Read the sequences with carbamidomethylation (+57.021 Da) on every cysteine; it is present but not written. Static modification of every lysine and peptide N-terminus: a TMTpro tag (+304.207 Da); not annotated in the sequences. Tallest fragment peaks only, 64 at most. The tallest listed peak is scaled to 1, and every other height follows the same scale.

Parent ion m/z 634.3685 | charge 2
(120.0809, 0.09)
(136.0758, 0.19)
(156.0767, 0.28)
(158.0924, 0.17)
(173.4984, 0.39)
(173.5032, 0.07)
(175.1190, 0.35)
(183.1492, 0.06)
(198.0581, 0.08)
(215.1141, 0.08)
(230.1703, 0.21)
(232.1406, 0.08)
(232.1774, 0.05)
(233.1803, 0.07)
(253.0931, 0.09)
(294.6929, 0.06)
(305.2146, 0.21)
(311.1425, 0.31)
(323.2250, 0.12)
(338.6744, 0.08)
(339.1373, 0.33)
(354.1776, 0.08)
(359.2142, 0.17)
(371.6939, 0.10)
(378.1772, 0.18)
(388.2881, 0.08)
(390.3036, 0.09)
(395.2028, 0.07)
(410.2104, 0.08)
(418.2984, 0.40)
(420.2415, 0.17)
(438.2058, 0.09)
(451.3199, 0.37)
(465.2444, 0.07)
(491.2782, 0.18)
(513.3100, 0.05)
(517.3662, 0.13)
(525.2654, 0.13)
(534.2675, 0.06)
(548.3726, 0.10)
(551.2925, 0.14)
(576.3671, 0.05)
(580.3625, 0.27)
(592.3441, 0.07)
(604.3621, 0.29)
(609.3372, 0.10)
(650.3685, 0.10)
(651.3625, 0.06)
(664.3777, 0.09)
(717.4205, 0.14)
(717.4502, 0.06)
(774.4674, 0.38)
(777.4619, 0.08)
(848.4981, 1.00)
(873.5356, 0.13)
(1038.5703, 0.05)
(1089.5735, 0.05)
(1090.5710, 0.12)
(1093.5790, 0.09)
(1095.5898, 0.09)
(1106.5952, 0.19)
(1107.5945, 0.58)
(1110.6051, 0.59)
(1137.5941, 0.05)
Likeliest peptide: DALIGVYGR (very high, 99%)
Molecular formula: C51[13C]7H95N13[15N]2O16
Calculated mass: 1266.7257 Da
Mass error: -2.5 ppm
Share of listed intensity explained: 37%
Bonds covered: 8 of 8
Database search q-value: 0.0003
Species: Rattus norvegicus
Neutral mass: 1266.722 Da
Annotated peaks:
ion	m/z
y8	848.4981
b5	774.4674
y1	175.1190
b3	604.3621
whole tag	305.2146
imm(Y)	136.0758
y3-NH3	378.1772
b2	491.2782
b1	420.2415
y1-NH3	158.0924
y5	551.2925
b6	873.5356
y6	664.3777
y2	232.1406
y2-NH3	215.1141
y7	777.4619
y3	395.2028
y5-NH3	534.2675
b4	717.4502
a3	576.3671

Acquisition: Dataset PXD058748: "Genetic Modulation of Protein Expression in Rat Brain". The sample under study is from Rattus norvegicus. Sample conditions: material: whole brain. Digestion: trypsin. How were the spectra acquired? On Orbitrap Fusion, using HCD.